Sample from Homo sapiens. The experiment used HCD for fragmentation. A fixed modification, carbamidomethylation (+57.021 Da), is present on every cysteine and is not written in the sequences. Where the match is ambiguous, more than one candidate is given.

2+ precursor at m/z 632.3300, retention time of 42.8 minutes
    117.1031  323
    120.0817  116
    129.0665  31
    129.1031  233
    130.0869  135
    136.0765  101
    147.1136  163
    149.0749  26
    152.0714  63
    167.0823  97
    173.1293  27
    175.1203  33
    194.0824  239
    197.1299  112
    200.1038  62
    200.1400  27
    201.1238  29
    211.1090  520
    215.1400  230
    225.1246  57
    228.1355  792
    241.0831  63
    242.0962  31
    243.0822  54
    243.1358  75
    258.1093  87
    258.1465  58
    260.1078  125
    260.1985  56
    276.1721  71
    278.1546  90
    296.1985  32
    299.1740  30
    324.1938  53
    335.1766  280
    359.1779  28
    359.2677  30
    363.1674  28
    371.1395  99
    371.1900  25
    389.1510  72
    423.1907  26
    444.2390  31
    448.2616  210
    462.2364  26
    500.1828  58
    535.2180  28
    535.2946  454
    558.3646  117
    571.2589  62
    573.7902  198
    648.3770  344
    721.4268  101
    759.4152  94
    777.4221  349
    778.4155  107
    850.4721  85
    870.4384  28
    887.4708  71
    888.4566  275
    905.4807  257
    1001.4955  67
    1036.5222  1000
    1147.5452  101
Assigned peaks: y1-H2O (129.1031); y1-NH3 (130.0869); y1 (147.1136); int. LS-CO (173.1293); a2 (200.1400); int. LS (201.1238); b2-NH3 (211.1090); int. EL-CO (215.1400); int. EL-H2O (225.1246); b2 (228.1355); int. EL (243.1358); int. QE (258.1093); int. SLG (258.1465); int. QM (260.1078); y2 (278.1546); y3 (335.1766); b3 (359.1779); int. MQE-H2O (371.1395); int. MQE (389.1510); y8-H2O++ (444.2390); y4 (448.2616); y5 (535.2946); y10-H2O++ (573.7902); y6 (648.3770); y7-H2O (759.4152); y7 (777.4221); y8-H2O (887.4708); y8-NH3 (888.4566); y8 (905.4807); y9 (1036.5222); y10-NH3 (1147.5452)
Assignment: VQMQELSLGMK
How sure: almost certain
Elemental formula: C53H94N14O17S2 | Theoretical neutral mass: 1262.6363 Da | Matched intensity: 73% | From protein: Transcription factor E4F1 (E4F1, Q66K89) | Protein positions: 337-347 | Observed mass: 1262.645 Da | Order not fixed by the main ion series: V1-Q2